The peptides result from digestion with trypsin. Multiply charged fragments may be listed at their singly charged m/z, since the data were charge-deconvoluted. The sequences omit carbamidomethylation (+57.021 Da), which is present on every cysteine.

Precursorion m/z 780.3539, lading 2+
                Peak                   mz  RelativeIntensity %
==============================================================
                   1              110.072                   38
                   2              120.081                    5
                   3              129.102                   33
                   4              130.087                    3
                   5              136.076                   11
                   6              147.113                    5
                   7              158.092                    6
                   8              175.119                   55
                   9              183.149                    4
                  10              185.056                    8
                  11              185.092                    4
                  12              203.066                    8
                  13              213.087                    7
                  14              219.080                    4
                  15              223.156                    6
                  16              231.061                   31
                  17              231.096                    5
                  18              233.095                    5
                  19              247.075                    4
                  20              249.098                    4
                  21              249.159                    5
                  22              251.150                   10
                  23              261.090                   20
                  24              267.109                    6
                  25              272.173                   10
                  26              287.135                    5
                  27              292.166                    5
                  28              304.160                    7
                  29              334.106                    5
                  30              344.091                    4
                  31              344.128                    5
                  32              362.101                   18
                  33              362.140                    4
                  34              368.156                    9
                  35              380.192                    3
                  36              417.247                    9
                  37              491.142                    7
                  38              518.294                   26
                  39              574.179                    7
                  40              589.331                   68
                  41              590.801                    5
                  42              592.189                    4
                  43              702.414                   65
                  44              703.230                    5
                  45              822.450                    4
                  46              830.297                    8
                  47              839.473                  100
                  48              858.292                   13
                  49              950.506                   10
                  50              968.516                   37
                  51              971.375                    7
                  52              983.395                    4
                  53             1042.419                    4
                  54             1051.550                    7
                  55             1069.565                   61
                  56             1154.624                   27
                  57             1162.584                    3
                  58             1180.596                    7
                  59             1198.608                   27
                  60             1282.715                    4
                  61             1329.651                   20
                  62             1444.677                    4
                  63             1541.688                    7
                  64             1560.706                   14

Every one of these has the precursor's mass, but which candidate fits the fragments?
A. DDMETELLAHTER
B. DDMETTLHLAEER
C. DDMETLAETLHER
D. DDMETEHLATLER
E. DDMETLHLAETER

Choose D, DDMETEHLATLER.

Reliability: firm
Annotation: 175.12 is y1, 304.16 is y2, 417.25 is y3, 518.29 is y4, 589.33 is y5, 702.41 is y6, 839.47 is y7, 968.52 is y8, 1069.57 is y9, 1198.61 is y10, 1329.65 is y11, 1444.68 is y12, 231.06 is b2, 362.10 is b3, 491.14 is b4, 592.19 is b5, 858.29 is b7, 971.38 is b8, 1042.42 is b9, 158.09 is y1-NH3, 287.14 is y2-NH3, 822.45 is y7-NH3, 950.51 is y8-H2O, 1051.55 is y9-H2O, 1180.60 is y10-H2O, 590.80 is y10-H2O^2, 344.09 is b3-H2O, 574.18 is b5-H2O, 703.23 is b6-H2O, 203.07 is a2, 334.11 is a3, 830.30 is a7, 213.09 is int. ET-H2O, 219.08 is int. DM-CO, 223.16 is int. HL-CO, 231.10 is int. ET, 233.10 is int. ME-CO, 247.08 is int. DM, 249.10 is int. EH-H2O, 251.15 is int. HL, 261.09 is int. ME, 267.11 is int. EH, 344.13 is int. MET-H2O, 362.14 is int. MET, 368.16 is int. TEH, 380.19 is int. EHL, 110.07 is imm. H